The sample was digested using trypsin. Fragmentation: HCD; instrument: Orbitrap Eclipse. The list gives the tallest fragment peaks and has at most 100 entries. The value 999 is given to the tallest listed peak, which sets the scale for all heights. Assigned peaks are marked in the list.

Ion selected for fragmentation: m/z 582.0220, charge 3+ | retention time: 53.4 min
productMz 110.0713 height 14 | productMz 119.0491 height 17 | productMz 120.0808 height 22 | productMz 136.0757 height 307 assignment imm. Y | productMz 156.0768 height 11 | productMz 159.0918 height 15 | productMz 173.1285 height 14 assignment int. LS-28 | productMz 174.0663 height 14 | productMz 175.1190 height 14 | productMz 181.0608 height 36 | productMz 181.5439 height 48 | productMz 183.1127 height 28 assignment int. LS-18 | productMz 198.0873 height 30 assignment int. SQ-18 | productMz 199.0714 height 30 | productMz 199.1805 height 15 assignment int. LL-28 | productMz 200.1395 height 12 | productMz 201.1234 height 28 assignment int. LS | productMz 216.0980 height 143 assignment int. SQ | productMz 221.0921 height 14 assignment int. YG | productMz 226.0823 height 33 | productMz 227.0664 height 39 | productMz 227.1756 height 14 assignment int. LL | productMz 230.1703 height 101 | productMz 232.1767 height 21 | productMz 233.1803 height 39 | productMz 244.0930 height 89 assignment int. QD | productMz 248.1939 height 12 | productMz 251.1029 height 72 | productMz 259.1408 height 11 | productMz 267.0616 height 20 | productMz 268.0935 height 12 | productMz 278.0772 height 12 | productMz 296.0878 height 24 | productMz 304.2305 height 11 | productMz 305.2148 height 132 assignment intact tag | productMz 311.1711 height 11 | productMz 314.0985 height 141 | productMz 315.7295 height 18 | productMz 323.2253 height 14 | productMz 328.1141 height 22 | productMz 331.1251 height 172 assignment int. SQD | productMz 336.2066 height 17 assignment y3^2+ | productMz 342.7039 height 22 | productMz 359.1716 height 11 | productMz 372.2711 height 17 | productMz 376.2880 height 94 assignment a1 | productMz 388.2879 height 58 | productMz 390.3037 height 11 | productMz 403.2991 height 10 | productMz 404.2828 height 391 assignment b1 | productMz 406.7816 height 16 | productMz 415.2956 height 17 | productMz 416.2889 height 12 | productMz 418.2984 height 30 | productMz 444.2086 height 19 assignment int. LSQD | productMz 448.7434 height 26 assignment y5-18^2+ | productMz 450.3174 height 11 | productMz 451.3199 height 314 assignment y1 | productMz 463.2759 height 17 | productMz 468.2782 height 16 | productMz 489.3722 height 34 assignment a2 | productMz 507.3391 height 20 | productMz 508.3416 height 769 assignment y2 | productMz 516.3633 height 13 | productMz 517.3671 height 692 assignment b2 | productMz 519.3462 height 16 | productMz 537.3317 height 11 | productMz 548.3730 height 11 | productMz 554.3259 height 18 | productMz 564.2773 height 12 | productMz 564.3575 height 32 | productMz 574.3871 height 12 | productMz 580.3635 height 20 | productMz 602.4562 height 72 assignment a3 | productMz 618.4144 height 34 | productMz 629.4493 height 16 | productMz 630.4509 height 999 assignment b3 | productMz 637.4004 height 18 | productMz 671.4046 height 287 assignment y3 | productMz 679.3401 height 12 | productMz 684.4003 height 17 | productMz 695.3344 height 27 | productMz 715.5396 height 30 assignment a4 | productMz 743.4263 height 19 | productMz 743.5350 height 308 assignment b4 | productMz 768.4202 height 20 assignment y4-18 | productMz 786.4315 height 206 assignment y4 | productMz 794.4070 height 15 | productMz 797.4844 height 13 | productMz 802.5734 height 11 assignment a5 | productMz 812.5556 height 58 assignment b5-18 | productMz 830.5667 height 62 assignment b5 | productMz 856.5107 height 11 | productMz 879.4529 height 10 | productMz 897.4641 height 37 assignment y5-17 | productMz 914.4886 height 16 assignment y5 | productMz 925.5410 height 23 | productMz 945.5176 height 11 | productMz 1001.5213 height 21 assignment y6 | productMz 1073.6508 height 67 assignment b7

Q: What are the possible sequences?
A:
* (+304.21)-VLLLSQDYGK(+304.21): 0.99

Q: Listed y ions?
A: y1, y2, y3, y4, y5 and y6.

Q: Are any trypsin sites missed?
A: No missed cleavages.

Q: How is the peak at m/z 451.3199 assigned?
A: m/z 451.3199 is identified as y1, representing the last residue (K), charge 1+.

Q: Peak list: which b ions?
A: b1, b2, b3, b4, b5 and b7.